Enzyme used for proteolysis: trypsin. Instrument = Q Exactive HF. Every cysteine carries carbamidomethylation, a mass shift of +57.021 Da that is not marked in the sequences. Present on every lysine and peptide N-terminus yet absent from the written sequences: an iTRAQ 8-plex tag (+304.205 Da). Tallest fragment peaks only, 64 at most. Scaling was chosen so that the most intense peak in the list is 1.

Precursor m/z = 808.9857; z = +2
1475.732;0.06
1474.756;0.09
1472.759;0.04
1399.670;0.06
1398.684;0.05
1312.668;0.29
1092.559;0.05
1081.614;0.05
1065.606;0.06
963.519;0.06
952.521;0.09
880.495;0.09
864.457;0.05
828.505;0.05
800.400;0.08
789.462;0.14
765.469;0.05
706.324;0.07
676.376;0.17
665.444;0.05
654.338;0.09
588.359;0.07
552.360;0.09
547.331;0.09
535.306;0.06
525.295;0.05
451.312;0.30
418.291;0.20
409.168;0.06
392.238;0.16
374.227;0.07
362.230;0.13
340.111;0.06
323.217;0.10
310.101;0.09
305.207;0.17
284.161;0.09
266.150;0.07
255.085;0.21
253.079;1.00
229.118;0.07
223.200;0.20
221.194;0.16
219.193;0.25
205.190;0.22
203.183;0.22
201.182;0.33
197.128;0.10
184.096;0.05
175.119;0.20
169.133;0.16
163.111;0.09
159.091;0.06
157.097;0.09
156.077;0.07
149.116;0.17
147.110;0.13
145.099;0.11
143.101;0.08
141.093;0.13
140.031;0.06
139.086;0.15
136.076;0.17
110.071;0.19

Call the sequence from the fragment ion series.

A precursor at m/z 808.9857 with charge 2+ means a neutral mass of 1615.957 Da.

The y ladder begins at 19.018 (water plus a proton) and is read from the C-terminus:
y1 451.312: +432.294 = K(+304.21)
y2 552.360: +101.048 = T
y3 665.444: +113.084 = L/I
y4 828.505: +163.061 = Y
MH+ minus the last y ion: 788.46 = an unread stretch

We read the b series from the N-terminus, starting from a proton (1.007):
b1 418.291: +417.284 = L/I with the terminal +304.21
b2 547.331: +129.040 = E
b3 676.376: +129.045 = E
b4 789.462: +113.086 = L/I
b5 952.521: +163.059 = Y
b6 1065.606: +113.085 = L/I
Beyond the last b ion, up to the whole peptide (MH+, less water): 533.35 = a gap, perhaps K(+304.21) + T

Result: LEEIYITK, 1615.965 Da (calculated). The masses do not tell L from I, so that choice is not read from the ladders.

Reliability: firm, 99%
Ions assigned:
451.31: y1
552.36: y2
665.44: y3
828.51: y4
418.29: b1
547.33: b2
676.38: b3
789.46: b4
952.52: b5
1065.61: b6
136.08: imm Y
305.21: tag ion